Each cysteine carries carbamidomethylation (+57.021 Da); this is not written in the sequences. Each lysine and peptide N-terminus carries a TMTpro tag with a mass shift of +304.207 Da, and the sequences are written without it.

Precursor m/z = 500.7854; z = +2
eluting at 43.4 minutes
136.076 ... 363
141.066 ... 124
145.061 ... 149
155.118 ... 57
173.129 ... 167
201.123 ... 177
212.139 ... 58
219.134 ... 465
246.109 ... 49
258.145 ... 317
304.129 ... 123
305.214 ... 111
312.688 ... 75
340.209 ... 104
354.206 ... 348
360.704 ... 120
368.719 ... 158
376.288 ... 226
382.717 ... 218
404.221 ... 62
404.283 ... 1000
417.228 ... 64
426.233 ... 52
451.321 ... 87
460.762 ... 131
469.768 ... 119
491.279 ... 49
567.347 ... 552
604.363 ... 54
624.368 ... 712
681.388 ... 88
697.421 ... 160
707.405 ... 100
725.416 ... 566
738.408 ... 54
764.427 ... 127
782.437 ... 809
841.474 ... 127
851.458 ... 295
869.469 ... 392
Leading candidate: VYGTGSL
Assignment confidence: high, 99%
Modifications: only the fixed ones
Error: +0.1 ppm
Matched intensity: 74%
Bond coverage: 6 of 6
From protein: ATP synthase F(1) complex subunit gamma, mitochondrial (Atp5f1c, Q91VR2)
Residues: 68-74
Specificity: one end was not made by the enzyme
Residues whose order the peaks leave open: none
Fragment matches: 136.076 is immonium Y; 145.061 is internal-GS; 201.123 is y2-H2O; 219.134 is y2; 246.109 is internal-TGS; 258.145 is y3-H2O; 305.214 is tag ion; 376.288 is a1; 404.283 is b1; 567.347 is b2; 624.368 is b3; 697.421 is a4; 707.405 is b4-H2O; 725.416 is b4; 764.427 is b5-H2O; 782.437 is b5; 841.474 is a6; 851.458 is b6-H2O; 869.469 is b6

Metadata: The sample was prepared from Mus musculus. The sample: extract: streptavidin-enriched biotinylated proteins; fraction: fraction 5. Protein digestion was performed with trypsin. The fragmentation method was HCD.